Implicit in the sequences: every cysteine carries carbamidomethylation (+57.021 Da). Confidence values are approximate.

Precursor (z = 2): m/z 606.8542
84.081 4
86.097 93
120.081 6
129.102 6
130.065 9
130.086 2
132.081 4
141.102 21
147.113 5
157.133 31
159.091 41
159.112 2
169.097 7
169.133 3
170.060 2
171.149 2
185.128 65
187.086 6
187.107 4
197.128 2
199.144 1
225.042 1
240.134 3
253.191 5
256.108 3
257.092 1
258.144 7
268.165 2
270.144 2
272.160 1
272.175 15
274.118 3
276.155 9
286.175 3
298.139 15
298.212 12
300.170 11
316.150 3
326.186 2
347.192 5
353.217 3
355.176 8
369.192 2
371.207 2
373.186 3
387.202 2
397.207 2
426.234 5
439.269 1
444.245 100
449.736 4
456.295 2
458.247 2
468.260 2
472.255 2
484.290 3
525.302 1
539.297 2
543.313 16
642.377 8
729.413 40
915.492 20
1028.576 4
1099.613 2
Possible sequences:
#1 LALWSVVPAEK - secure, 99%
Elemental formula: C58H93N13O15 | Calculated mass: 1211.6914 Da | Error: +2.0 ppm | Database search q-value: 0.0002 | Measured neutral mass: 1211.694 Da | Order not fixed by the main ion series: none
Peaks accounted for: {"imm K-NH3": 84.081, "imm L/I": 86.097, "y1-H2O": 129.102, "y1-NH3": 130.086, "int PA-CO": 141.102, "y1": 147.113, "a2": 157.133, "imm W": 159.091, "int SV-CO": 159.112, "int PA": 169.097, "int VP-CO": 169.133, "int VV-CO": 171.149, "b2": 185.128, "int SV": 187.107, "int VP": 197.128, "int VV": 199.144, "int WS-H2O": 256.108, "y2-H2O": 258.144, "int VPA": 268.165, "y5++": 272.160, "int LW-CO": 272.175, "int WS": 274.118, "y2": 276.155, "int SVV": 286.175, "int PAE": 298.139, "b3": 298.212, "int LW": 300.170, "y3": 347.192, "int WSV-H2O": 355.176, "int LWS-H2O": 369.192, "int ALW": 371.207, "int WSV": 373.186, "int LWS": 387.202, "int VPAE": 397.207, "y4-H2O": 426.234, "y4": 444.245, "y8-NH3++": 449.736, "a4": 456.295, "y8++": 458.247, "int WSVV": 472.255, "b4": 484.290, "y5-H2O": 525.302, "y5": 543.313, "y6": 642.377, "y7": 729.413, "y8": 915.492, "y9": 1028.576, "y10": 1099.613}

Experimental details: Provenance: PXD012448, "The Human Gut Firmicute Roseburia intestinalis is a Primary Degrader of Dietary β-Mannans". Sample from Roseburia intestinalis L1-82. Conditions of this sample: strain: L1-82; genome: PRJNA30005; medium: YCFA with 0.5% acetylated galactoglucomannan; time: mid-exponential phase. The peptides come from proteins digested with trypsin. Mass spectrometer: Q Exactive. Fragmentation method: HCD.